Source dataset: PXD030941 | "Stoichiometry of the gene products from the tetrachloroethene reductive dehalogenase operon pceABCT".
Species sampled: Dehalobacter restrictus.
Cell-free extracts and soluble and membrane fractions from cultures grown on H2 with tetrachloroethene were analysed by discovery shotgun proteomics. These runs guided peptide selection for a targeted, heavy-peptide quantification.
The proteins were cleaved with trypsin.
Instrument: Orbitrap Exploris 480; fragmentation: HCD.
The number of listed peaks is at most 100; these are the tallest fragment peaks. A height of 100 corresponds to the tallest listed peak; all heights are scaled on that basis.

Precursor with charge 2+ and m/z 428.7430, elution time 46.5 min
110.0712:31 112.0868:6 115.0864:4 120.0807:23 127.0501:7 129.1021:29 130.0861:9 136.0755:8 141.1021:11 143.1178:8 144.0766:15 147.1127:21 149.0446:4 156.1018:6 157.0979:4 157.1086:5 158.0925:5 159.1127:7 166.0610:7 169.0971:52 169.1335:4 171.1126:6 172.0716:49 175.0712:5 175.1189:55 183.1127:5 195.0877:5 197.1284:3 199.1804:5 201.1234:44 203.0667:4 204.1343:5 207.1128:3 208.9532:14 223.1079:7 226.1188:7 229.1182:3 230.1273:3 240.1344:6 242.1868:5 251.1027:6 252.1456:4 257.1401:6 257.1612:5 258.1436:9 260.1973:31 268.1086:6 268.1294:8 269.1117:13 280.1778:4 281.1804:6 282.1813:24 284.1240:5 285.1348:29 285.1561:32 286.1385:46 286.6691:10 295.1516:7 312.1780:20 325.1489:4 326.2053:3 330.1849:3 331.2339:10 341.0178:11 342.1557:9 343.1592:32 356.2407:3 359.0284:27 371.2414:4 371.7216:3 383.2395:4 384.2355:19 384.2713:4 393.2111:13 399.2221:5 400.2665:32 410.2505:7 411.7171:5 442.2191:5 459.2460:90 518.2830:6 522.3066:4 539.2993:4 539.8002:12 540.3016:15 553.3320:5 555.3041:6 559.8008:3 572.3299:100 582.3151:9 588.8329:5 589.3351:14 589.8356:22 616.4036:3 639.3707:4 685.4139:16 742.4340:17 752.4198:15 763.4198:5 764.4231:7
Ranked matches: {"NGLIFHR": "99%"}
Precursor error: -0.1 ppm; Explained intensity: 38%; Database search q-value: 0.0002; Termini: one end was not made by the enzyme
Fragment assignments: [(110.0712, "imm. H"), (112.0868, "imm. R-NH3"), (120.0807, "imm. F"), (144.0766, "a2"), (157.1086, "y1-H2O"), (158.0925, "y1-NH3"), (172.0716, "b2"), (175.1189, "y1"), (257.1612, "a3"), (268.1294, "b3-NH3"), (285.1561, "b3"), (286.6691, "y4^2"), (295.1516, "y2-NH3"), (312.1780, "y2"), (371.7216, "y6^2"), (442.2191, "y3-NH3"), (459.2460, "y3"), (555.3041, "y4-NH3"), (572.3299, "y4"), (685.4139, "y5"), (742.4340, "y6")]